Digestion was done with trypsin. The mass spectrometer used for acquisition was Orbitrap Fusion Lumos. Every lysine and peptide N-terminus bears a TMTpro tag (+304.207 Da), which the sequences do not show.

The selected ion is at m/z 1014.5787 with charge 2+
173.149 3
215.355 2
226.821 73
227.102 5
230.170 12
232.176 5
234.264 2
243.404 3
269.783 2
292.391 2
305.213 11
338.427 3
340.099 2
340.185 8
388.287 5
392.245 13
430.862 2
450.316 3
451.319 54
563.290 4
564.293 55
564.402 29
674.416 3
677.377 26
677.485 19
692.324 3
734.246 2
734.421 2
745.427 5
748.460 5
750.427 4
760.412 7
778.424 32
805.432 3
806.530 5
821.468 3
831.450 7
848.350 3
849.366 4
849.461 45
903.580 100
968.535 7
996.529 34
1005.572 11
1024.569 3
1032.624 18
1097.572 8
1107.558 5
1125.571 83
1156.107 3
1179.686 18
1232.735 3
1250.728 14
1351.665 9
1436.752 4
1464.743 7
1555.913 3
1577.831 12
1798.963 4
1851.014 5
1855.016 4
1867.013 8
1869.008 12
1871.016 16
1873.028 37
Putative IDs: {"SGDLTAFEPELLK": "99%"}
Modifications: only the fixed ones
Explained intensity: 72%
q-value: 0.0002
Observed mass: 2027.143 Da
Labelled peaks: 451.319 y1 | 564.402 y2 | 677.485 y3 | 806.530 y4 | 903.580 y5 | 1032.624 y6 | 1179.686 y7 | 1250.728 y8 | 392.245 b1 | 564.293 b3 | 677.377 b4 | 778.424 b5 | 849.461 b6 | 996.529 b7 | 1125.571 b8 | 1351.665 b10 | 1464.743 b11 | 1577.831 b12 | 760.412 b5-H2O | 831.450 b6-H2O | 1107.558 b8-H2O | 750.427 a5 | 821.468 a6 | 968.535 a7 | 1097.572 a8 | 1436.752 a11 | 1005.572 parent-H2O++ | 227.102 internal-EP | 340.185 internal-PEL | 305.213 cleaved tag